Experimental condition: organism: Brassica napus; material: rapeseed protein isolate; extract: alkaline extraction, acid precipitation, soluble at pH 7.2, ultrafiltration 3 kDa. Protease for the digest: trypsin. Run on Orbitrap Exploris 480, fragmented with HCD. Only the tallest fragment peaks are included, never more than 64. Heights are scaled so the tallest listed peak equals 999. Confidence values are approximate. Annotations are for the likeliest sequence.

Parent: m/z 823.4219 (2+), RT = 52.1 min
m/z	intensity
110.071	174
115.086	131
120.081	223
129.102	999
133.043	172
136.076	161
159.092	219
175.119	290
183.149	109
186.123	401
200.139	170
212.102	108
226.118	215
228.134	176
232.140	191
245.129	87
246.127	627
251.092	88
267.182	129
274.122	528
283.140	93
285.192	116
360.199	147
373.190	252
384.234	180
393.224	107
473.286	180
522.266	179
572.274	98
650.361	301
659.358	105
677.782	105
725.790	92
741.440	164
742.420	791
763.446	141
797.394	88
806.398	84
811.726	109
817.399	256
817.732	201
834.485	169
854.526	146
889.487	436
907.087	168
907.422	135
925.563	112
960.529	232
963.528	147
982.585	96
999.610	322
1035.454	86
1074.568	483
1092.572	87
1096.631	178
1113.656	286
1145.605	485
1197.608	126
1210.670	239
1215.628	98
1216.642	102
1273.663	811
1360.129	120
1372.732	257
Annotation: 175.119 is y1; 742.420 is y7; 889.487 is y8; 960.529 is y9; 1074.568 is y10; 1145.605 is y11; 1216.642 is y12; 1273.663 is y13; 1372.732 is y14; 274.122 is b2; 373.190 is b3; 1215.628 is b12; 1197.608 is b12-18; 133.043 is a1; 246.127 is a2; 200.139 is internal-LN-28; 228.134 is internal-LN; 245.129 is internal-FP; 120.081 is immonium F
ID: C[+57.0215]LVGAANAFPTLNAAR - fairly high
Mods: carbamidomethylation on C1
Elemental formula: C71H116N22O21S
Calculated monoisotopic mass: 1644.8406 Da
Share of listed intensity explained: 44%
Cleavages seen: 10 of 15
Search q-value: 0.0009
Measured neutral mass: 1644.829 Da